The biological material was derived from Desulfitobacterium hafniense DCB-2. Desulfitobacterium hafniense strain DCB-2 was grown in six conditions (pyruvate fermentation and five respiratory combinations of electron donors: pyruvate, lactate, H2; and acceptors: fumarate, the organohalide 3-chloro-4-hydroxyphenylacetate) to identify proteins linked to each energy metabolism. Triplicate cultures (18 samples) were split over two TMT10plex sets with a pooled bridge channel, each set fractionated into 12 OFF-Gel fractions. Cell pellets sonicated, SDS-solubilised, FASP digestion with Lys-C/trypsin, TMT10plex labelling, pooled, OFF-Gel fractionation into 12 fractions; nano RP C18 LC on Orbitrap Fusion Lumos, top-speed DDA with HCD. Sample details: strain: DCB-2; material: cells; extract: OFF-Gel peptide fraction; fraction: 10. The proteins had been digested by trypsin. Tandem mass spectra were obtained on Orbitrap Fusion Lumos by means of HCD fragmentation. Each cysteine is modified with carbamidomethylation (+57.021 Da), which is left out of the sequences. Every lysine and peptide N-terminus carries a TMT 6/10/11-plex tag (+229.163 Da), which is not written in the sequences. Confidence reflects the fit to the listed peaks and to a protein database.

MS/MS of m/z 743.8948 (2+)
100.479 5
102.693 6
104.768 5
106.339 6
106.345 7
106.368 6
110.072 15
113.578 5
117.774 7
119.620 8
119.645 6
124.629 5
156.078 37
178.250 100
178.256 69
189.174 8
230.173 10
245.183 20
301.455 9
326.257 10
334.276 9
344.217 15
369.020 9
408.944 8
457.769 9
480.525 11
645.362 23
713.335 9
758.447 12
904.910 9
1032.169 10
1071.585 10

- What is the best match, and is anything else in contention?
  NPFGLQGQM(ox)LH 99%

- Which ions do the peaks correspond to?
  {"y1": 156.08, "b1": 344.22, "b4": 645.36, "b5": 758.45, "b8": 1071.59, "imm(H)": 110.07, "whole tag": 230.17}